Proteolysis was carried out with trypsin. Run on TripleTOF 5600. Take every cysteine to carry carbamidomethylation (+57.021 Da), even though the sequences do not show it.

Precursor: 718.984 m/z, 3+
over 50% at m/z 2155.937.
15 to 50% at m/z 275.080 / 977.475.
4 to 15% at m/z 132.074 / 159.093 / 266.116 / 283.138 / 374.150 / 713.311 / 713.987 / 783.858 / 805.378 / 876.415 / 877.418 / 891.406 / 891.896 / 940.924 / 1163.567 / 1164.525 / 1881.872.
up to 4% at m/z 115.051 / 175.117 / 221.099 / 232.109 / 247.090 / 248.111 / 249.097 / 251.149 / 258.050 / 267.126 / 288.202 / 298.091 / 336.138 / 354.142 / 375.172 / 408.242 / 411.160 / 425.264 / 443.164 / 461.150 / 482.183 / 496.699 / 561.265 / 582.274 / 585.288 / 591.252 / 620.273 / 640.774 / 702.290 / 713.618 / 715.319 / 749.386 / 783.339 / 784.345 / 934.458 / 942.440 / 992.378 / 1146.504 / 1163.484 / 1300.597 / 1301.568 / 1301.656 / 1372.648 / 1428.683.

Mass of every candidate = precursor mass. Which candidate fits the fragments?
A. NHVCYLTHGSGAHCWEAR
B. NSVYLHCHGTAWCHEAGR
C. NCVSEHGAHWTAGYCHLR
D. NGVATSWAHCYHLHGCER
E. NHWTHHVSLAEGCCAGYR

Candidate C.

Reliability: firm, 99%
Matched peaks: y8 977.475 | b2 275.080 | y6 805.378 | y15++ 891.406 | y7 876.415 | b3 374.150 | immonium W 159.093 | p-NH3+++ 713.311 | y16++ 940.924 | y4 585.288 | internal-SEHG 411.160 | y1 175.117 | y10 1300.597 | y12 1428.683 | y3 425.264 | y9++ 582.274 | a2 247.090 | y2 288.202 | b4-H2O 443.164 | b9++ 496.699 | y9-NH3 1146.504 | b2-NH3 258.050 | internal-SEH 354.142 | y3-NH3 408.242